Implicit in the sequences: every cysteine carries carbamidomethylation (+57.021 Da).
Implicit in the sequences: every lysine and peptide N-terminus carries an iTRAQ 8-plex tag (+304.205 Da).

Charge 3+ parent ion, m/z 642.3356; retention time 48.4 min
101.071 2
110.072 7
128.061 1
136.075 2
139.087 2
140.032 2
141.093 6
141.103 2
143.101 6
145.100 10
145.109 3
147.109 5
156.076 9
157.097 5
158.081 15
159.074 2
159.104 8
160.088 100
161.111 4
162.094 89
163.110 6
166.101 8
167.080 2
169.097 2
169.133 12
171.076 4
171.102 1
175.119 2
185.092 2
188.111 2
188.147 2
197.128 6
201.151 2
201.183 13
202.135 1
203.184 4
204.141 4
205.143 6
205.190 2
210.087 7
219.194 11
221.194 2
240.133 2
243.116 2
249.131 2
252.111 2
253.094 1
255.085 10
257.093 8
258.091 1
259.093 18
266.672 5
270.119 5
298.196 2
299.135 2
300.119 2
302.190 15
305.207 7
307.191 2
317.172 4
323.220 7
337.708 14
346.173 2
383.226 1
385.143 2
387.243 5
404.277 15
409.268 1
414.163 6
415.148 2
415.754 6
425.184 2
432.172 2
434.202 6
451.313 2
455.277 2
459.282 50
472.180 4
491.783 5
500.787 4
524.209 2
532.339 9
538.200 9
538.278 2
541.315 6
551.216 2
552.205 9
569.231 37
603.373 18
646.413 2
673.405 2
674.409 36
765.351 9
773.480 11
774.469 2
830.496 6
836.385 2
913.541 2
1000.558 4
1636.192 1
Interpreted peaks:
101.071	imm. Q
110.072	imm. H
156.076	y1
240.133	int(AAP)
252.111	y2-H2O
253.094	y2-NH3
270.119	y2
300.119	int(PSD)
385.143	y3
404.277	b1
414.163	int(PSDN)
472.180	y4
532.339	b2
551.216	y5-H2O
552.205	y5-NH3
569.231	y5
603.373	b3
646.413	a4
674.409	b4
765.351	y7
773.480	b5
830.496	b6
836.385	y8
913.541	b7-H2O
1000.558	b8-H2O
Best hit: VQAAVGTSAAPVPSDNH, 99%
PTMs: only the fixed ones; Formula: C75[13C]7H133N24[15N]O28; Calculated monoisotopic mass: 1923.9957 Da; Matched intensity: 26%; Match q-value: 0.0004; Species: Homo sapiens; Measured neutral mass: 1923.985 Da; Order taken from the database: T7-A9, P11-V12

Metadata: The sample was prepared from Homo sapiens. Experimental condition: material: uterosacral ligament connective tissue. Digest: trypsin. The spectra were recorded on Q Exactive.